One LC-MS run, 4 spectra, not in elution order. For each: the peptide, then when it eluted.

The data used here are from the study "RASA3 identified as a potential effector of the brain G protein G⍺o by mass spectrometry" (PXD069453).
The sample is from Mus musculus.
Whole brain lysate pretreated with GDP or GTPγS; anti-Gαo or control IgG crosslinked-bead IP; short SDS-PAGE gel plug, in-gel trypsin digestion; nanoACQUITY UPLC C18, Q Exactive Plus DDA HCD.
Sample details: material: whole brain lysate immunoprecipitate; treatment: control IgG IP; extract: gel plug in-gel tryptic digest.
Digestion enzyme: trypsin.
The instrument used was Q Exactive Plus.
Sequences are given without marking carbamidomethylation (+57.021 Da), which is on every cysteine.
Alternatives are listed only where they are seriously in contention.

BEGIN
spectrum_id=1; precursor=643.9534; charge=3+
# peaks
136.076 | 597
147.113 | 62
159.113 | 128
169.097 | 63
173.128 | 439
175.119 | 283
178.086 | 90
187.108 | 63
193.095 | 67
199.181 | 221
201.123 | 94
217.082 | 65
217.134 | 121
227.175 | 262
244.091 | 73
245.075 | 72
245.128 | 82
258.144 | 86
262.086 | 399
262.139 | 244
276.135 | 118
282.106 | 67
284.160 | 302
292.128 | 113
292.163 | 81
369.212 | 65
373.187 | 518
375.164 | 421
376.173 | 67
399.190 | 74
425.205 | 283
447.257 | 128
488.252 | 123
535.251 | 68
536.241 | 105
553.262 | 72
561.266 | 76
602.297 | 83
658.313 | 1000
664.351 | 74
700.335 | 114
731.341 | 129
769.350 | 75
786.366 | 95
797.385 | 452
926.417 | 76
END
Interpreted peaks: 262.14 (y2) | 425.21 (y3) | 553.26 (y4) | 700.34 (y5) | 797.39 (y6) | 399.19 (y6^2+) | 926.42 (y7) | 262.09 (b2) | 375.16 (b3) | 488.25 (b4) | 602.30 (b5) | 731.34 (b6) | 535.25 (y4-H2O) | 536.24 (y4-NH3) | 769.35 (y13-H2O^2+) | 373.19 (internal-PFQ) | 136.08 (imm. Y)
Hits:
* TCLLNETGDEPFQYKN(deam): 99%
tR = 108.8 min

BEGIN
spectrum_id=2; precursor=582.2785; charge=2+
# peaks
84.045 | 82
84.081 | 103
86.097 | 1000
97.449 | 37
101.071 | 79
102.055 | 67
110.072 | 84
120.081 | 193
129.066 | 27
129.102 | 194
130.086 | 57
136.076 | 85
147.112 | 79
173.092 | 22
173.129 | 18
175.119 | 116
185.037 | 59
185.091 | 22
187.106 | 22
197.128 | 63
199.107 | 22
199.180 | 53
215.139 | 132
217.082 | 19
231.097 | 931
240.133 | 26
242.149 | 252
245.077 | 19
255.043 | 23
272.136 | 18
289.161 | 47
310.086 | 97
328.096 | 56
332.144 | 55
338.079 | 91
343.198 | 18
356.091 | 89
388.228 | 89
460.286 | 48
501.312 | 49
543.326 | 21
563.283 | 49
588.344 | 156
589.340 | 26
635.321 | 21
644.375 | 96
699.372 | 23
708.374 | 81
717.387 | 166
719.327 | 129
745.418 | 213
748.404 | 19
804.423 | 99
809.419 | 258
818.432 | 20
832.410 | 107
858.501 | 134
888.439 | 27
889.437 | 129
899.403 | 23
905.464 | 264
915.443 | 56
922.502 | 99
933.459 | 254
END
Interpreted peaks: 719.33 (y7) | 832.41 (y8) | 231.10 (b2) | 332.14 (b3) | 804.42 (b8) | 933.46 (b9) | 915.44 (b9-H2O) | 905.46 (a9) | 84.05 (imm. E-H2O) | 84.08 (imm. K-NH3) | 86.10 (imm. L/I) | 102.06 (imm. E)
Hits:
* TETLSSGKEDP: 90%
tR = 82.7 min

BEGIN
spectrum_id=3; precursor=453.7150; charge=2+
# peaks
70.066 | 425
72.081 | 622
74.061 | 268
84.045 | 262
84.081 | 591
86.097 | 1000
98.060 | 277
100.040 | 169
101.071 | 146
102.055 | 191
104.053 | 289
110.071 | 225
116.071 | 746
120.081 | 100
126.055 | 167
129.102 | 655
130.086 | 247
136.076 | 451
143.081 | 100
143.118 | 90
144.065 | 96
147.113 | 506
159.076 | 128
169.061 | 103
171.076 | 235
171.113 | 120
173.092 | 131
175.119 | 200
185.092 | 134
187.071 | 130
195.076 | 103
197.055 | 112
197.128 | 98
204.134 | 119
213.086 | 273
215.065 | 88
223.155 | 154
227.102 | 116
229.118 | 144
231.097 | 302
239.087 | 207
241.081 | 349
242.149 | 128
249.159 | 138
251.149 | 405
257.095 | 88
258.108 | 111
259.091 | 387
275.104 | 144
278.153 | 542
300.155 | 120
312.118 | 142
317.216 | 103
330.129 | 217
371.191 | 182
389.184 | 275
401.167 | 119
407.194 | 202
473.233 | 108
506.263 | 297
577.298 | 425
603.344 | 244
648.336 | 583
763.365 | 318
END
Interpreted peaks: 147.11 (y1) | 278.15 (y2) | 407.19 (y3) | 506.26 (y4) | 577.30 (y5) | 648.34 (y6) | 763.37 (y7) | 144.07 (b1) | 259.09 (b2) | 330.13 (b3) | 401.17 (b4) | 129.10 (y1-H2O) | 130.09 (y1-NH3) | 389.18 (y3-H2O) | 241.08 (b2-H2O) | 312.12 (b3-H2O) | 116.07 (a1) | 231.10 (a2) | 143.08 (internal-AA) | 143.12 (internal-AV-CO) | 159.08 (internal-DA-CO) | 171.11 (internal-AV) | 187.07 (internal-DA) | 229.12 (internal-VE) | 242.15 (internal-AAV) | 258.11 (internal-DAA) | 300.16 (internal-AVE) | 371.19 (internal-AAVE) | 72.08 (imm. V) | 74.06 (imm. T) | 84.05 (imm. E-H2O) | 84.08 (imm. K-NH3) | 102.06 (imm. E) | 104.05 (imm. M)
Hits:
* (ac)-TDAAVEMK: 85%
tR = 44.4 min

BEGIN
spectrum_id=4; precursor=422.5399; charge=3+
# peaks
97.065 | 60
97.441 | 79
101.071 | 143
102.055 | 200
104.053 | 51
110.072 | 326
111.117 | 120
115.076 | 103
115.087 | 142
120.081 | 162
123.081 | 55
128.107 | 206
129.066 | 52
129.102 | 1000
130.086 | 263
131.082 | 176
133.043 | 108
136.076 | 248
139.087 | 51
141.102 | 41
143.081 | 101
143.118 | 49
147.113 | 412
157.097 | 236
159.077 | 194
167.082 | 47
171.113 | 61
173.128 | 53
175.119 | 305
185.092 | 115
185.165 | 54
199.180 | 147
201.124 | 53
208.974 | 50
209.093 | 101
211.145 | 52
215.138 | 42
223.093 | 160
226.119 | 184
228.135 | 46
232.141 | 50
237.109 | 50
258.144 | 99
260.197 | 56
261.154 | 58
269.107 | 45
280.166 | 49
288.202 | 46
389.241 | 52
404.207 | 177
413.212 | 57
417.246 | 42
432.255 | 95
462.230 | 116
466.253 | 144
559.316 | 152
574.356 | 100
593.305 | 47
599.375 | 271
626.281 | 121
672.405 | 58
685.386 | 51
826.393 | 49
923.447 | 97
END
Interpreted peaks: 175.12 (y1) | 232.14 (y2) | 466.25 (y4) | 626.28 (y5) | 826.39 (y7) | 923.45 (y8) | 462.23 (y8^2+) | 159.08 (b2) | 131.08 (a2) | 110.07 (imm. H) | 133.04 (imm. C(cam))
Hits:
* SASPPSLCPHGR: 99%
tR = 43.5 min